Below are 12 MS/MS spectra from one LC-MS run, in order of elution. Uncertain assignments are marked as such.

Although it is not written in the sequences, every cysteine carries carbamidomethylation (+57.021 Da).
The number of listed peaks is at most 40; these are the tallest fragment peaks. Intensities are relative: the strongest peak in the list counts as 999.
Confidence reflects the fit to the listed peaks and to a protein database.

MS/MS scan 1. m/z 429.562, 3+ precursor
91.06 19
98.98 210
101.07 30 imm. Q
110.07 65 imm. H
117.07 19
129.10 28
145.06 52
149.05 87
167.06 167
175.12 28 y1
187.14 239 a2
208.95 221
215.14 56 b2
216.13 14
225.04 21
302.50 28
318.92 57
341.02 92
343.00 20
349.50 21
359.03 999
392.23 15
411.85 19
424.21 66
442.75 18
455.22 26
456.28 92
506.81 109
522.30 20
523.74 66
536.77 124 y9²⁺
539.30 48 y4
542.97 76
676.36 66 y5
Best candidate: TISTAHHHVQR [80%]

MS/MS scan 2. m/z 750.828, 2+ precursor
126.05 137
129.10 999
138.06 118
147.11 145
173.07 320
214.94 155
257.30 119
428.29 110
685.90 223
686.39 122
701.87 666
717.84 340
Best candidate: none found

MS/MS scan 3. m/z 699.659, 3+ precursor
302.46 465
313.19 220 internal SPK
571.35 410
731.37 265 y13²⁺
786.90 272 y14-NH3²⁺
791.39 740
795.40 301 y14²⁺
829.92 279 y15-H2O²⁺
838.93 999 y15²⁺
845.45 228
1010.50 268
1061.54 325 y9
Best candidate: EGSM[Oxidation]SQDVSVSEESPKKEK [60%]

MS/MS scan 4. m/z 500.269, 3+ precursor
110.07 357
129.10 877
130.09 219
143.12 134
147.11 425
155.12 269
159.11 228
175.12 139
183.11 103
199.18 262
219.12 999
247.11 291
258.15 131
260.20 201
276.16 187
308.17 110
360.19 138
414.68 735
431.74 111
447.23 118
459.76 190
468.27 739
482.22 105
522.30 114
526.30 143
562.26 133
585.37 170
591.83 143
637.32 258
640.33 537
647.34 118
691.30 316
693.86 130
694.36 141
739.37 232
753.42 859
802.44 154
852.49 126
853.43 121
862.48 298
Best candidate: not identified

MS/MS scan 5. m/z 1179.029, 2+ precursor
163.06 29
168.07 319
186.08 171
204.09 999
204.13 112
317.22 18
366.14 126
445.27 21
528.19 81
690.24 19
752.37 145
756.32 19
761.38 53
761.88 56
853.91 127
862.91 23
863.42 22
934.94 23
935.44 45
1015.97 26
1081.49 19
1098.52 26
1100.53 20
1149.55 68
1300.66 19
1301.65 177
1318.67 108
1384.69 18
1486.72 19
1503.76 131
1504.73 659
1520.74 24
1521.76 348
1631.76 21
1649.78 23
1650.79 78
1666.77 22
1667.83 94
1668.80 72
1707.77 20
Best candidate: no reliable match

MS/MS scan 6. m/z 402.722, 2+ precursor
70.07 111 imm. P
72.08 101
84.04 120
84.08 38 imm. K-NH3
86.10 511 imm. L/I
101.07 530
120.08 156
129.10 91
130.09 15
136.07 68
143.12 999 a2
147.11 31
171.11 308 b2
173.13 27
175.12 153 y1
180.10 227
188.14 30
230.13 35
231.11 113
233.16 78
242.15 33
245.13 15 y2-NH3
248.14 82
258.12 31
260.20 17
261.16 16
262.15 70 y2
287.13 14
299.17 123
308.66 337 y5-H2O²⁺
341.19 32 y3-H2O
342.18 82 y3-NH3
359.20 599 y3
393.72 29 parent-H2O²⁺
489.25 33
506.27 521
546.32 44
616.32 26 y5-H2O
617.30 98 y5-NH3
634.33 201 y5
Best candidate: LGKM[Oxidation]PSR [40%]

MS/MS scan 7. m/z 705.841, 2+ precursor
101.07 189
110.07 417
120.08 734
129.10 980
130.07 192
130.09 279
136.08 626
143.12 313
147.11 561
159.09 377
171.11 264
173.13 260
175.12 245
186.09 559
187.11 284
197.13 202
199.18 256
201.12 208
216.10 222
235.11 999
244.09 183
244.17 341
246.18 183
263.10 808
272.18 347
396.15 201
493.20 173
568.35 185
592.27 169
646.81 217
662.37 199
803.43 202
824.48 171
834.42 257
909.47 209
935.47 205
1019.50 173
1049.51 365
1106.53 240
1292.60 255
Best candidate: no reliable match

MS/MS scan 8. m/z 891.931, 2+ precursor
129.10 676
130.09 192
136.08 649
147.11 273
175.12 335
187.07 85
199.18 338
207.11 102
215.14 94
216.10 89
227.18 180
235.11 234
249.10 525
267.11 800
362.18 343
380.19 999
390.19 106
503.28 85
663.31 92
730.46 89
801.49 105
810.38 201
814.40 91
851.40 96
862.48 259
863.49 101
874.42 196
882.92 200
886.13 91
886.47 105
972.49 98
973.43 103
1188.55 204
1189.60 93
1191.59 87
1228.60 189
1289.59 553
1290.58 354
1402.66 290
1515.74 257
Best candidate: unassigned

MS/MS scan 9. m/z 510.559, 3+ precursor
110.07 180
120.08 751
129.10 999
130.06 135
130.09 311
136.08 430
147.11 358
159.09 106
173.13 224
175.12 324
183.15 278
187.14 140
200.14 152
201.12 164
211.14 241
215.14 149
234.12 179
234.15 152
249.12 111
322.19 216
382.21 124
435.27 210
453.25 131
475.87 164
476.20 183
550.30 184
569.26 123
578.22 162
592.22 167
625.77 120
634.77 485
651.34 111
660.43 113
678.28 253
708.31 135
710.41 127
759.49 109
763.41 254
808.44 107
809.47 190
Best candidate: none found

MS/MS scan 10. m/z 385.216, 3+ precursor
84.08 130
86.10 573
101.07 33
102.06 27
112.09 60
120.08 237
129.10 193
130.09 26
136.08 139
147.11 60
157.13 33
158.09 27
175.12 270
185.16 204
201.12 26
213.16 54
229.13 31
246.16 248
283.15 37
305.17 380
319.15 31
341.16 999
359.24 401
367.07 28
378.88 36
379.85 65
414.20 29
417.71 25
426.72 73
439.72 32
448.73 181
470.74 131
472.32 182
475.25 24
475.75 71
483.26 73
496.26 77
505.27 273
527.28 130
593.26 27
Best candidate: none found

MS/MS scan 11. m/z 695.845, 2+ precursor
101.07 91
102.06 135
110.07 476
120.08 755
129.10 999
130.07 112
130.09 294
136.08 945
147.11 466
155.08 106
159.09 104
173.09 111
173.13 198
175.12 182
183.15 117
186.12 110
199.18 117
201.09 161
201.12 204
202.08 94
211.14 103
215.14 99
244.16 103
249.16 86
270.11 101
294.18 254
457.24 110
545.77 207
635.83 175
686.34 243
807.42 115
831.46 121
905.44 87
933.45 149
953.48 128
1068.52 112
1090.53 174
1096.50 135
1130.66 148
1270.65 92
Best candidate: unknown

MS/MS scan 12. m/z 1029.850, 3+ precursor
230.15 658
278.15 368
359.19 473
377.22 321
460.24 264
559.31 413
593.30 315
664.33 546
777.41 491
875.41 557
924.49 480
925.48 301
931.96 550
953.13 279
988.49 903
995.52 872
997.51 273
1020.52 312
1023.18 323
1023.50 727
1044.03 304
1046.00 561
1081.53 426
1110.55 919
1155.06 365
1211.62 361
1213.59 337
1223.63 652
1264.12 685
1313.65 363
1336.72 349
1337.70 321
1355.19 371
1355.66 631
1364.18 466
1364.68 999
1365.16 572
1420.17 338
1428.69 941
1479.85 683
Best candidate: no confident match

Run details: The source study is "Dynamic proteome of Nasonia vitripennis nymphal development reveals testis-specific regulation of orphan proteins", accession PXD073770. Species sampled: Nasonia vitripennis. The sample was digested using trypsin. These spectra were measured on Q Exactive HF.